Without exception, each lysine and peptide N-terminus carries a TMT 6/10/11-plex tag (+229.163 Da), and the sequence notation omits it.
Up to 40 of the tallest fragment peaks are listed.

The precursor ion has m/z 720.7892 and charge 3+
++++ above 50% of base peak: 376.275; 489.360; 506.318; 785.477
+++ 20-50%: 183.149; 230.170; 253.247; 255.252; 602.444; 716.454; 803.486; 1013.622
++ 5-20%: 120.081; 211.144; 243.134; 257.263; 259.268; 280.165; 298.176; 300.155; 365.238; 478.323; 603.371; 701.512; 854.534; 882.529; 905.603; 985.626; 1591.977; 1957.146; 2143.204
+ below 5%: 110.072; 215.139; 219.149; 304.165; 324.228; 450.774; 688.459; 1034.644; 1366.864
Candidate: YIPISPILEGFVILK - 99%
Modifications: only the fixed ones; Elemental formula: C101[13C]8H176N18[15N]2O24; Calculated monoisotopic mass: 2159.3375 Da; Precursor mass error: +3.8 ppm; Matched intensity: 81%; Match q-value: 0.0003; Source protein: 26S proteasome non-ATPase regulatory subunit 2 homolog (KIW84_073756, A0A9D4VQC8); Stretches of unproven order: Y1-I2, P6-I7, G10-F11
Labelled peaks: 120.081 = immonium F | 183.149 = IP-CO internal | 211.144 = IP internal | 215.139 = LE-CO internal | 230.170 = cleaved tag | 243.134 = LE internal | 280.165 = PIS-H2O internal | 298.176 = PIS internal | 300.155 = LEG internal | 304.165 = GFV internal | 324.228 = IPI internal | 365.238 = a1+ | 376.275 = y1+ | 478.323 = a2+ | 489.360 = y2+ | 506.318 = b2+ | 602.444 = y3+ | 603.371 = b3+ | 688.459 = a4+ | 701.512 = y4+ | 716.454 = b4+ | 785.477 = b5-H2O+ | 803.486 = b5+ | 882.529 = b6-H2O+ | 905.603 = y6+ | 985.626 = a7+ | 1013.622 = b7+ | 1034.644 = y7+

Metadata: Species of origin: Lathyrus oleraceus subsp. oleraceus. Proteins were proteolysed with trypsin. Measured on Q Exactive.